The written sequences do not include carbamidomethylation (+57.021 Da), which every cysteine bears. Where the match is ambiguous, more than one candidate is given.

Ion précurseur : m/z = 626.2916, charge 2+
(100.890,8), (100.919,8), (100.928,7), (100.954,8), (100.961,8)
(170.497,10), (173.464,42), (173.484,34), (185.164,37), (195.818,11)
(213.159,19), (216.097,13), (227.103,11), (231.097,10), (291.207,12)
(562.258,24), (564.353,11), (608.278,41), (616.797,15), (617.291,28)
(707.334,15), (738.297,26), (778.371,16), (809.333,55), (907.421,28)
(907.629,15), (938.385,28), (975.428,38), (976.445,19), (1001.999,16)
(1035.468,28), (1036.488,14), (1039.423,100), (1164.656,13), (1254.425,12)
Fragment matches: 185.164 a2; 213.159 b2; 617.291 precursor-H2O++; 738.297 y6; 809.333 y7; 975.428 y9-CH4SO; 1039.423 y9
Best match: VITEADEEAM(ox)K (probable, 90%)
Elemental formula: C51H86N12O22S
Calculated mass: 1250.5700 Da
Intensity explained: 39%
Protein: Elongation factor 3 (tef3, B6K119)

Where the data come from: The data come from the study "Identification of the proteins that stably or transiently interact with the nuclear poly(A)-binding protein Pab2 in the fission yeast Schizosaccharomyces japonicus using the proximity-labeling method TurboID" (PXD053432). Organism: Schizosaccharomyces japonicus. Sample details: material: vegetative cells; genotype: Pab2-TurboID fusion; treatment: bait: Pab2-TurboID proximity labeling; extract: streptavidin enrichment of biotinylated proteins. Peptides were produced with trypsin as the protease. Precursors were fragmented using HCD; instrument: Orbitrap Fusion.